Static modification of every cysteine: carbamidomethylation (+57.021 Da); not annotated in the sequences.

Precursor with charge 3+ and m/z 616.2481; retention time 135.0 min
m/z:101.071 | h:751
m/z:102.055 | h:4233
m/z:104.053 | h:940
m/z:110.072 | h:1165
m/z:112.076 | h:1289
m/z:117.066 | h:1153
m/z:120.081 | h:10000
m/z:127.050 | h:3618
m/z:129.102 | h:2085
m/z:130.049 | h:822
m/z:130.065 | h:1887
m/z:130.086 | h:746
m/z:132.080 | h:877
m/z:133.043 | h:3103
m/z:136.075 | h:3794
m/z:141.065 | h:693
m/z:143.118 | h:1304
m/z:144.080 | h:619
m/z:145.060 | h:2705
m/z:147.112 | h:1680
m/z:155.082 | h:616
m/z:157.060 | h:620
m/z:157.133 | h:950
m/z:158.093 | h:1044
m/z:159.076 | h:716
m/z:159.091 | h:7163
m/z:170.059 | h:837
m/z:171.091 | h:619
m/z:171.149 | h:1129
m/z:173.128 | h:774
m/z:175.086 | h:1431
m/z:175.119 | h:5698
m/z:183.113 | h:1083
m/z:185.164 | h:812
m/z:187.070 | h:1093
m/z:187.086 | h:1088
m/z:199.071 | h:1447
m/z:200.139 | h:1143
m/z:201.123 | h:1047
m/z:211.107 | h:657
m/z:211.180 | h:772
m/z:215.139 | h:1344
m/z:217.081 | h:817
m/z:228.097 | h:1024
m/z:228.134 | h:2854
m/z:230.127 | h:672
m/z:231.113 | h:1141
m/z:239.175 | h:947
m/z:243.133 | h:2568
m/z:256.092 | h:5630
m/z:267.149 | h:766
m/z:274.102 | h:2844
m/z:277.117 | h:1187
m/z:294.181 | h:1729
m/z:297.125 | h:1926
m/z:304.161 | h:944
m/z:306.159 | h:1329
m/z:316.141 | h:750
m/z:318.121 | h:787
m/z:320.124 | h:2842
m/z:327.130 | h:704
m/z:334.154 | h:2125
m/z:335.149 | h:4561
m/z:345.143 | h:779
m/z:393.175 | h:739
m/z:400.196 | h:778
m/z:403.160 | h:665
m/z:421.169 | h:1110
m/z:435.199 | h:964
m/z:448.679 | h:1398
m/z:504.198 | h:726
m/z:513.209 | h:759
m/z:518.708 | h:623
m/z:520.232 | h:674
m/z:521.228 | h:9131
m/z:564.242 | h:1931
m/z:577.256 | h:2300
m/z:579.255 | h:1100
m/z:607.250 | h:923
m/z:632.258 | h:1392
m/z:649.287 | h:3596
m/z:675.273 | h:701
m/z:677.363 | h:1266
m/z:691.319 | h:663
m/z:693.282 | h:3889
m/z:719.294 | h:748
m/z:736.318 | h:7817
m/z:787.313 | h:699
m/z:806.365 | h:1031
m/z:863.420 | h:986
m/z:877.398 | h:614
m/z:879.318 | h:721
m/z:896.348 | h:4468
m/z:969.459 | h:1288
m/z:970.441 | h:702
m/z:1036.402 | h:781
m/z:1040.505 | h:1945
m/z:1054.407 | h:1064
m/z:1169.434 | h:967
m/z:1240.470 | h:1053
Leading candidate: GSEFWADGTCSQWCR (confidence 99%)
Elemental formula: C78H107N23O26S2
Theoretical neutral mass: 1845.7199 Da
Error: +1.4 ppm
Share of listed intensity explained: 59%
Species: Homo sapiens
Stretches of unproven order: G1-S2, G8-T9
Matched peaks:
120.081 imm. F
521.228 y3
736.318 y5
159.091 imm. W
175.119 y1
256.092 b3-H2O
335.149 y2
896.348 y6
102.055 imm. E
127.050 b2-H2O
649.287 y4
133.043 imm. C(cam)
274.102 b3
145.060 b2
334.154 internal-FW
199.071 internal-SE-H2O
448.679 y6++
632.258 y4-NH3
306.159 internal-FW-CO
277.117 internal-EF
117.066 a2
421.169 b4
579.255 a5
187.070 internal-AD
1054.407 y8
1240.470 y10
158.093 y1-NH3
1169.434 y9
607.250 b5
217.081 internal-SE
318.121 y2-NH3
1036.402 y8-H2O
101.071 imm. Q
719.294 y5-NH3
393.175 a4
504.198 y3-NH3
879.318 y6-NH3
159.076 internal-GT
787.313 y12++
141.065 internal-GT-H2O
403.160 b4-H2O
518.708 y8-H2O++

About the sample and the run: The sample derives from Homo sapiens. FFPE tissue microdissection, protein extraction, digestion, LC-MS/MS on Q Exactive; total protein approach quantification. Recorded for this sample: material: colorectal tissue, microdissected cells (FFPE); clinical group: normal mucosa. MS/MS fragmentation: HCD.